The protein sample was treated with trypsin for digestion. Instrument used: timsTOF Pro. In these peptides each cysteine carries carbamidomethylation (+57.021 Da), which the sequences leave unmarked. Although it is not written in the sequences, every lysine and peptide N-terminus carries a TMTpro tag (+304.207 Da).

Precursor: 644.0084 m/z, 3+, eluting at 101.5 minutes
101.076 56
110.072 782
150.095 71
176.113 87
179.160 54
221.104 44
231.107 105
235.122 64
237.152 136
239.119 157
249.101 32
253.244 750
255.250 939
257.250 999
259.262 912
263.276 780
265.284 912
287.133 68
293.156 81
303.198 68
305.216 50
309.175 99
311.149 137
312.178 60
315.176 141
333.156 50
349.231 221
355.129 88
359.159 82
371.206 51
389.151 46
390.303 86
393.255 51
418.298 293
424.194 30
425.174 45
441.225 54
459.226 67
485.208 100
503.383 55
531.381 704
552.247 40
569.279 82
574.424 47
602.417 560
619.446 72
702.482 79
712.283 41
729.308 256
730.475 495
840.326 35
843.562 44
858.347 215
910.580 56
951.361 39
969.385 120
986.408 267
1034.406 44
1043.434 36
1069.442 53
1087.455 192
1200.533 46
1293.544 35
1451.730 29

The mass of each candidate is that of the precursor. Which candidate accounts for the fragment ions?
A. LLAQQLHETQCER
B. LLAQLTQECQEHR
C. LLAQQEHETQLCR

Candidate B. Matches among the b and y ions: 5 for A, 13 for B and 5 for C.

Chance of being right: 0.99
Explained peaks: y2 312.178; y3 441.225; y4 569.279; y5 729.308; y6 858.347; y7 986.408; y8 1087.455; y9 1200.533; b1 418.298; b2 531.381; b3 602.417; b4 730.475; b5 843.562; y3-NH3 424.194; y4-NH3 552.247; y5-NH3 712.283; y7-NH3 969.385; y8-H2O 1069.442; a1 390.303; a2 503.383; a3 574.424; a4 702.482; immonium H 110.072; whole tag 305.216